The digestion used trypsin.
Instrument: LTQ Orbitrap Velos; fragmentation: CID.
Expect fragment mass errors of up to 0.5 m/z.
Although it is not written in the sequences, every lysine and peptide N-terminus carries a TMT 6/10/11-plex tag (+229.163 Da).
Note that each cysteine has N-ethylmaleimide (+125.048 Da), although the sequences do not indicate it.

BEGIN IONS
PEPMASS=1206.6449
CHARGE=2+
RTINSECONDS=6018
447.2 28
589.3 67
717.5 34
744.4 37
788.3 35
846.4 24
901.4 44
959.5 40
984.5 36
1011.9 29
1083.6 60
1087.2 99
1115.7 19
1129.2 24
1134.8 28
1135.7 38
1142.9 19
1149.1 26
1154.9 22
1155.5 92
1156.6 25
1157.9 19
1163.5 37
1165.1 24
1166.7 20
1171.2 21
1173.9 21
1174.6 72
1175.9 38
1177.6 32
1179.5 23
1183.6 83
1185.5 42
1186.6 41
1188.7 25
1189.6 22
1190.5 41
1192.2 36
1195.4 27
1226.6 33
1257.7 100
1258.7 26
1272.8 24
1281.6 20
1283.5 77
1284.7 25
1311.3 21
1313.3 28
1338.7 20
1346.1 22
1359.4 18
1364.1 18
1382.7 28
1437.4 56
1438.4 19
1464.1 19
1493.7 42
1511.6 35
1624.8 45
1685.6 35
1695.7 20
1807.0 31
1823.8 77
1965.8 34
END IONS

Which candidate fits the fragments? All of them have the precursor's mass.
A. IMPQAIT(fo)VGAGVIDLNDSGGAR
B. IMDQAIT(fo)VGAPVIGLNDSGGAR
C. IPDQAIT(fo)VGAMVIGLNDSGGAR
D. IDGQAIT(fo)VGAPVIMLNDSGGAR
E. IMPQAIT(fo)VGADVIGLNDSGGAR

B
Matched b and y ion counts: 3 for A, 19 for B, 5 for C, 3 for D and 5 for E.

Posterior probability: 0.85
Ion assignments: 1257.7 = b10; 1155.5 = y12; 1823.8 = y19; 1283.5 = y14; 589.3 = b3; 1624.8 = y17; 901.4 = b6; 959.5 = y10; 788.3 = b5; 1511.6 = y16; 717.5 = b4; 1965.8 = b17; 1226.6 = y13; 1382.7 = y15; 447.2 = y5; 1258.7 = b10 iso1; 1156.6 = y12 iso1; 1284.7 = y14 iso1; 846.4 = y9; 1695.7 = y18